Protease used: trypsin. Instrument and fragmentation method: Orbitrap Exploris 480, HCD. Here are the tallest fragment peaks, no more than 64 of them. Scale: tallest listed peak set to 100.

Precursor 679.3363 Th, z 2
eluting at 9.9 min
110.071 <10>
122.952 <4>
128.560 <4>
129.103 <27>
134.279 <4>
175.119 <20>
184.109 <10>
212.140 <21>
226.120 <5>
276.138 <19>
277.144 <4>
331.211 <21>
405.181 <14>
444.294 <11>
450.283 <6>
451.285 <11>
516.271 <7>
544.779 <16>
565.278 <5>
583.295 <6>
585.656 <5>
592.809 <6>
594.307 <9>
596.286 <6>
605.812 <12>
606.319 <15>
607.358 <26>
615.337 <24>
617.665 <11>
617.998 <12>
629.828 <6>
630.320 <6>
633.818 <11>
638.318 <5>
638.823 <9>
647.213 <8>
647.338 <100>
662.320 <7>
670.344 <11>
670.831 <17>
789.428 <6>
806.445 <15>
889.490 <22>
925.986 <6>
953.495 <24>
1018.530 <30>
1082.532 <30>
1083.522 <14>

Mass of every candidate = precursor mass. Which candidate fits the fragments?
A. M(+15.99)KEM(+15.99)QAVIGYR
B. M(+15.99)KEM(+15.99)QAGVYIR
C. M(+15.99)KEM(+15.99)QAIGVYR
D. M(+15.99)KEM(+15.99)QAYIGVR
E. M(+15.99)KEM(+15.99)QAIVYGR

M(+15.99)KEM(+15.99)QAYIGVR, choice D.

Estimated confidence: 99%
Fragment annotation: prec-CH4SO 2+ = 647.338, y9 = 1082.532, y9-CH4SO = 1018.530, y5 = 607.358, y8 = 953.495, y8-CH4SO = 889.490, b2-CH4SO = 212.140, y3 = 331.211, y1 = 175.119, b2 = 276.138, y7 = 806.445, y10 2+ M+1 = 606.319, b3 = 405.181, y10 2+ = 605.812, y4 = 444.294, y7-NH3 = 789.428